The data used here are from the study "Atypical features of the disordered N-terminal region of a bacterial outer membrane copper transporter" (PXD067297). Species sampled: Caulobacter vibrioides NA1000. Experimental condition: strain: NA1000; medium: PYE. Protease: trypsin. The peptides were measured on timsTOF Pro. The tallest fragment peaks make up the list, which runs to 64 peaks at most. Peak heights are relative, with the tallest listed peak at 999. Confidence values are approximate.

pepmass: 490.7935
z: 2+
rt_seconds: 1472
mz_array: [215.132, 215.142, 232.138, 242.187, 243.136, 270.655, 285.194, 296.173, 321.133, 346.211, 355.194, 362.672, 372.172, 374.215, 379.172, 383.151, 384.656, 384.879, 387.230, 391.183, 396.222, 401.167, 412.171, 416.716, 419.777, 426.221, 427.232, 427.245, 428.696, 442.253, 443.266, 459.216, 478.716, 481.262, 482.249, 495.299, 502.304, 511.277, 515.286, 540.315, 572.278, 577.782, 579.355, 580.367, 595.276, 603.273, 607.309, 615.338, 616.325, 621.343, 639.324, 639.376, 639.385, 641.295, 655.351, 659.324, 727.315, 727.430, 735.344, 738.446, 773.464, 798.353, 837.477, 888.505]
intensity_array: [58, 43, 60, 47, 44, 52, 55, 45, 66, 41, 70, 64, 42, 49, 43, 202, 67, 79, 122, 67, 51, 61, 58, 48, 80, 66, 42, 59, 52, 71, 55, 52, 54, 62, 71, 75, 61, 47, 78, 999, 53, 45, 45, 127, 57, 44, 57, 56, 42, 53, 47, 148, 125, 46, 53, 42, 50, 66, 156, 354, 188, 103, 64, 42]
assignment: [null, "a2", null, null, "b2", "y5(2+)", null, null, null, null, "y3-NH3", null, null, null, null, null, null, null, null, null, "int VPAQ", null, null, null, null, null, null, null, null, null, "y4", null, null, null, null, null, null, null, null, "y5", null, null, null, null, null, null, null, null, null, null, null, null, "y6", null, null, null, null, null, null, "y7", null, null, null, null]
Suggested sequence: ELVVPAQPK
How sure: confident, 98%
Mass error: +2.3 ppm
From protein: Pseudouridine synthase (CCNA_02059, A0A0H3C9P6)
Protein positions: 202-210
Measured neutral mass: 979.572 Da